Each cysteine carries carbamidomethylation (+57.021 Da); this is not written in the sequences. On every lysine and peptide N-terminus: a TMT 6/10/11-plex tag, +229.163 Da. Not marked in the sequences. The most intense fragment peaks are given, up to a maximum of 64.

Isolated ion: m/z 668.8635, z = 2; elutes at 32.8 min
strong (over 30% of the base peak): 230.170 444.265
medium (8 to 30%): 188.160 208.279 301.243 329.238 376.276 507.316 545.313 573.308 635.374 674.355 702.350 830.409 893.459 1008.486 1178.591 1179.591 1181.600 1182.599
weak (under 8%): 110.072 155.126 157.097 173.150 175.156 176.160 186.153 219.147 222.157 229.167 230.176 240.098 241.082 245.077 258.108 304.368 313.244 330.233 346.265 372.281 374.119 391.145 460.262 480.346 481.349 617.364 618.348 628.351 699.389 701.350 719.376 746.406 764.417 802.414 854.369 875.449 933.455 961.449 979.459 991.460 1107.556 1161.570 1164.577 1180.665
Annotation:
- 230.17: whole tag
- 240.10: internal-EQ-H2O
- 245.08: internal-DE
- 258.11: internal-EQ
- 301.24: a1
- 329.24: b1
- 374.12: internal-DEE
- 376.28: y1
- 444.27: b2
- 507.32: y2
- 545.31: a3
- 573.31: b3
- 617.36: y3-H2O
- 618.35: y3-NH3
- 635.37: y3
- 674.36: a4
- 702.35: b4
- 746.41: y4-H2O
- 764.42: y4
- 802.41: a5
- 830.41: b5
- 875.45: y5-H2O
- 893.46: y5
- 933.46: a6
- 961.45: b6
- 991.46: y6-NH3
- 1008.49: y6
Proposed peptides:
* VDEEQMK 99%
Precursor error: +1.1 ppm
Share of listed intensity explained: 69%
Bond coverage: 6 of 6
Source protein: X-ray repair cross-complementing protein 5 (XRCC5, P13010)
Residues: 326-332
Species: Homo sapiens
Residues whose order the peaks leave open: none

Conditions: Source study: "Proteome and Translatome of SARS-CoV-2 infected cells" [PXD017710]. Sample organism: Homo sapiens. The sample: run type: fraction series; material: cells; fraction: 2. Proteolysis: trypsin. The mass spectrometer used was Q Exactive HF, with HCD as the fragmentation method.